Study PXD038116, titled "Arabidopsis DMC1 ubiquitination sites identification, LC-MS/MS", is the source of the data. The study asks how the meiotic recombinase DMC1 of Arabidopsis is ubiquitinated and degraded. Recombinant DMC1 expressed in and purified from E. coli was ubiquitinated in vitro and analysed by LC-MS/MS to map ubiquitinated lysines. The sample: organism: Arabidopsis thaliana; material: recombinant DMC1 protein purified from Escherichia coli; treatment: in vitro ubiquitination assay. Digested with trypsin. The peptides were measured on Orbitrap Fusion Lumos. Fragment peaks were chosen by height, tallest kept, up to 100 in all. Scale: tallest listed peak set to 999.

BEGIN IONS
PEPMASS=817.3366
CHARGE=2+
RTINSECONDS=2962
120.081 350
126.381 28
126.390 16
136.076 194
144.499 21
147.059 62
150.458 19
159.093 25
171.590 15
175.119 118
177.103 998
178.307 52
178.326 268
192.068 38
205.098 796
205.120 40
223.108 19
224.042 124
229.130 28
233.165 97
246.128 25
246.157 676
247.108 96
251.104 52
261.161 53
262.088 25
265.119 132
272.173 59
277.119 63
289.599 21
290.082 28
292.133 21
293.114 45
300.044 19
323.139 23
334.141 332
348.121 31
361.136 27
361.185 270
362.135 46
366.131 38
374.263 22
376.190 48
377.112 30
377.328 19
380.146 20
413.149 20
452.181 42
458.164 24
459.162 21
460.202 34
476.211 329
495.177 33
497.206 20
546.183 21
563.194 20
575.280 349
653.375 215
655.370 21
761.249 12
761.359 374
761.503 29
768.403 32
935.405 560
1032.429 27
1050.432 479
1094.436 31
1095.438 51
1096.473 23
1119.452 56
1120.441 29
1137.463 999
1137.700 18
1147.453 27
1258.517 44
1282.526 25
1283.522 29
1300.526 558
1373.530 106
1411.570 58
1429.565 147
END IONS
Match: GFEYSDC(+71.04)WVDDAR - 0.99
Elemental formula: C71H96N18O25S; Calculated monoisotopic mass: 1632.6515 Da; Share of listed intensity explained: 81%; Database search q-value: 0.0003
Peak identities: 120.081: F immonium, 136.076: Y immonium, 159.093: W immonium, 175.119: y1, 177.103: a2, 205.098: b2, 223.108: internal-YS-CO, 229.130: y2-NH3, 246.157: y2, 251.104: internal-YS, 262.088: internal-DC(+71.04)-CO, 265.119: internal-EY-CO, 277.119: internal-FE, 290.082: internal-DC(+71.04), 293.114: internal-EY, 334.141: b3, 348.121: internal-YSD-H2O, 361.136: internal-C(+71.04)W, 361.185: y3, 362.135: internal-EYS-H2O, 366.131: internal-YSD, 377.112: internal-SDC(+71.04), 380.146: internal-EYS, 460.202: internal-C(+71.04)WV, 476.211: y4, 495.177: internal-EYSD, 497.206: b4, 563.194: internal-SDC(+71.04)W, 575.280: y5, 761.359: y6, 935.405: y7, 1032.429: y8-H2O, 1050.432: y8, 1119.452: y9-H2O, 1120.441: y9-NH3, 1137.463: y9, 1282.526: y10-H2O, 1283.522: y10-H2O isotope, 1300.526: y10, 1411.570: y11-H2O, 1429.565: y11